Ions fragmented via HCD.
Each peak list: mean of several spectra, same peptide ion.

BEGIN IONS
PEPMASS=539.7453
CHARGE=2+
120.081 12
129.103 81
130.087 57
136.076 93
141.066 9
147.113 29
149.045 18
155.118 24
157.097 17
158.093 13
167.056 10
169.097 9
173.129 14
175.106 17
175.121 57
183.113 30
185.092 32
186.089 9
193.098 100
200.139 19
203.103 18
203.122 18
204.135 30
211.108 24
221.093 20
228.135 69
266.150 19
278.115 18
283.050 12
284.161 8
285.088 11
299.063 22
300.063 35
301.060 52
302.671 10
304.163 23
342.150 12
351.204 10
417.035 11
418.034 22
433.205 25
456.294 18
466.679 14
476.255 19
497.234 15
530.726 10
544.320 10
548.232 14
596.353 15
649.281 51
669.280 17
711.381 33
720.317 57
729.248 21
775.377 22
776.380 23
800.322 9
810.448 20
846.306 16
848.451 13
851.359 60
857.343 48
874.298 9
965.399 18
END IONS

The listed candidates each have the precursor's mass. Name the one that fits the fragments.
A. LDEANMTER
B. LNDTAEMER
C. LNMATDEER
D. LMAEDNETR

Candidate C, LNMATDEER. Matched b and y ions stand at 3 for A, 5 for B, 9 for C and 2 for D.

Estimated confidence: 0.99
Annotated peaks:
- 175.12: y1
- 304.16: y2
- 433.21: y3
- 548.23: y4
- 649.28: y5
- 720.32: y6
- 851.36: y7
- 965.40: y8
- 228.14: b2
- 158.09: y1-NH3
- 211.11: b2-NH3
- 342.15: b3-NH3
- 200.14: a2